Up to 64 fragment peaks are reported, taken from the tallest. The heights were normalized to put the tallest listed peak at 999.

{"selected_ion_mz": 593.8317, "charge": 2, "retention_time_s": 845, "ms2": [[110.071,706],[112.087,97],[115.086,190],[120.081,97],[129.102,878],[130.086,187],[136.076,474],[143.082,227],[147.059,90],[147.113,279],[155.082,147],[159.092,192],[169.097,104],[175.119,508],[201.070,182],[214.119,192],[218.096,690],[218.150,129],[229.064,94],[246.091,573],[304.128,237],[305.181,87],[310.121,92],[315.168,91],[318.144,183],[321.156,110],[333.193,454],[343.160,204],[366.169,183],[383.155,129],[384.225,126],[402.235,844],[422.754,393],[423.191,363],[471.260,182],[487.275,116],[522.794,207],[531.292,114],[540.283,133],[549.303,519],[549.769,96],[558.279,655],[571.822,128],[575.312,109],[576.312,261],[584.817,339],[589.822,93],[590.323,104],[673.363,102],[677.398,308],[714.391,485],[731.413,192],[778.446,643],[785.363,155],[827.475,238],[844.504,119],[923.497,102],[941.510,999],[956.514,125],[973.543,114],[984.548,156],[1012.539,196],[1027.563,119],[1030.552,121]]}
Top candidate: AAAELGTLRER (high, 99%)
Calculated monoisotopic mass: 1185.6466 Da | Precursor error: +1.9 ppm | Explained intensity: 27% | Bond coverage: 5 of 10 | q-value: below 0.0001 | From protein: Membrane-fusion protein-like protein (Amuc_1060, B2UR01) | Protein's organism: Akkermansia muciniphila | Measured neutral mass: 1185.649 Da | Order not fixed by the main ion series: G6-E10
Fragment matches: 175.12 [y1], 731.41 [y6], 844.50 [y7], 422.75 [y7²⁺], 973.54 [y8], 487.28 [y8²⁺], 522.79 [y9²⁺], 143.08 [b2], 214.12 [b3], 343.16 [b4], 1012.54 [b10], 714.39 [y6-NH3], 827.48 [y7-NH3], 956.51 [y8-NH3], 1027.56 [y9-NH3], 549.30 [y10-H2O²⁺], 115.09 [a2], 315.17 [a4], 984.55 [a10], 112.09 [imm. R-NH3]

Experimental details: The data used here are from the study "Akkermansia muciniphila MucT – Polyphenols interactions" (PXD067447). Sample origin: Akkermansia muciniphila ATCC BAA-835. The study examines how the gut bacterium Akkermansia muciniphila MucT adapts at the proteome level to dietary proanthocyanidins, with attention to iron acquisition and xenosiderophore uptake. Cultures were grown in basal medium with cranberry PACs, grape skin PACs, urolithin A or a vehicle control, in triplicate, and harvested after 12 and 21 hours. Recorded for this sample: strain: MucT (ATCC BAA-835); material: cells; medium: basal medium; treatment: vehicle control; time: 21 h. Protein digestion was performed with trypsin. Fragmentation: HCD; instrument: Orbitrap Exploris 480.